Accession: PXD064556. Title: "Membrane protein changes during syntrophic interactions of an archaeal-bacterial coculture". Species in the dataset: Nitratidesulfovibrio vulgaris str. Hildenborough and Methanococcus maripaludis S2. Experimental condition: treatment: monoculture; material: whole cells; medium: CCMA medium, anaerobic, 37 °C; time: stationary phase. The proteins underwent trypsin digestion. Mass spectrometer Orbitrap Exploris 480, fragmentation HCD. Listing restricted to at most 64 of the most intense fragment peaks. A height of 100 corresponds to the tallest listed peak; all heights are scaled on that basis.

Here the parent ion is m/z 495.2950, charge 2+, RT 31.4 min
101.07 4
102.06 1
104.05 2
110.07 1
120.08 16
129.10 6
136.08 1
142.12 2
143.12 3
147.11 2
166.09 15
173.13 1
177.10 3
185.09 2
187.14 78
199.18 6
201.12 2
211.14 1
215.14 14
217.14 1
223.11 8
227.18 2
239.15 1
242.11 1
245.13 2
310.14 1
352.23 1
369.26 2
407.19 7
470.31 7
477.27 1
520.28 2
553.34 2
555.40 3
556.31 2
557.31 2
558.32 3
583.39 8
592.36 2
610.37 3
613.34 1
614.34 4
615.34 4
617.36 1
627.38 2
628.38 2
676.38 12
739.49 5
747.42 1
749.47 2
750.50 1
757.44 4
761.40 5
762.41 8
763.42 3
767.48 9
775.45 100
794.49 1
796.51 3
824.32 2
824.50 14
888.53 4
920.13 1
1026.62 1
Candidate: TIVRLPSGF
Probability: 99%
Modifications: none
Elemental formula: C46H76N12O12
Share of listed intensity explained: 77%
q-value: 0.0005
Protein: Large ribosomal subunit protein uL2 (rpl2, Q6LX08)
Protein's organism: Methanococcus maripaludis
Measured neutral mass: 988.575 Da
Peptide ends: one end was not made by the enzyme
Fragment matches:
  120.08 imm F
  166.09 y1
  185.09 internal PS
  187.14 a2
  215.14 b2
  223.11 y2
  242.11 internal PSG
  310.14 y3
  369.26 internal IVR
  407.19 y4
  470.31 b4
  520.28 y5
  555.40 a5
  583.39 b5
  676.38 y6
  739.49 a7
  749.47 b7-H2O
  757.44 y7-H2O
  767.48 b7
  775.45 y7
  796.51 a8
  824.50 b8
  888.53 y8